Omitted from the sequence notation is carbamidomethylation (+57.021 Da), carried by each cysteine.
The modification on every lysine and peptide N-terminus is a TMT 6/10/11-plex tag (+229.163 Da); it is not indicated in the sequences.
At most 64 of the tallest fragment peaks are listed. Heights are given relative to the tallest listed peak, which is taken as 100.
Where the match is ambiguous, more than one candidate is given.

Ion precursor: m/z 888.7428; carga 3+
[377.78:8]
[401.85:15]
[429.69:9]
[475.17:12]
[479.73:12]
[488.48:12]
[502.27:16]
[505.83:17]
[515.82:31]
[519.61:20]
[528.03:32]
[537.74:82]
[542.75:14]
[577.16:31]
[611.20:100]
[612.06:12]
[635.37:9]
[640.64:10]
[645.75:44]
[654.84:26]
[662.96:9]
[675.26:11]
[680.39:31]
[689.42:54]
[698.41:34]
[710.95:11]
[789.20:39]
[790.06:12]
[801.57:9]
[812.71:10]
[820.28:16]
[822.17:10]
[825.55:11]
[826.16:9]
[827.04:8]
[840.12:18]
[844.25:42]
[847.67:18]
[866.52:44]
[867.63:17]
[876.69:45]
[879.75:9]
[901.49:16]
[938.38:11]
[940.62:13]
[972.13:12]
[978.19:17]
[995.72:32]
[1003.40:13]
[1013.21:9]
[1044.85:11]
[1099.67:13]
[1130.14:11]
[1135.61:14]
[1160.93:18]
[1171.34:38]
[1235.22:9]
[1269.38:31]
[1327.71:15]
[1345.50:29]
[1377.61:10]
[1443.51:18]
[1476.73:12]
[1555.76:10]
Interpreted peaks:
y5 577.16
y7 789.20
y11 1269.38
y11^2 635.37
y13 1443.51
b7 866.52
b8 1003.40
b8^2 502.27
b11^2 654.84
b12^2 698.41
b18^2 1044.85
y6-17 675.26
y8-98^2 429.69
y13-98 1345.50
y17-98^2 901.49
b11-18^2 645.75
b12-18 1377.61
b12-18^2 689.42
b18-98^2 995.72
b9^2 or y10-98^2 537.74
b4 or b10^2 611.20
y7 13C 790.06
b7 13C 867.63
Candidate: GLPNGPTHAFSSPSES[Phospho]PDSTVDR
ID confidence: 85%
Other contenders: GLPNGPTHAFSSPS[Phospho]ESPDSTVDR (15%)
Too few site-determining ions to place the modification firmly.
PTMs: phosphorylation on S16; Monoisotopic mass: 2663.2067 Da; Intensity explained: 51%; Backbone bonds with an ion: 7 of 22; Source protein: Ankyrin repeat domain-containing protein 50 (ANKRD50, Q9ULJ7); Order not shown by the fragments: G1-T7, A9-F10, P13-S16, P17-D18, S19-R23

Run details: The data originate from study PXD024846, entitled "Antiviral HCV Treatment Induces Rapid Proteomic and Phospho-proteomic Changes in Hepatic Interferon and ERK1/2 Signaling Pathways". Organism of origin: Homo sapiens. The sample: material: liver biopsy; clinical group: chronic hepatitis C virus infection; treatment: before and after direct-acting antiviral therapy mixed in TMT plex. Measured on Orbitrap Fusion. Fragment m/z values are accurate only to about 0.5.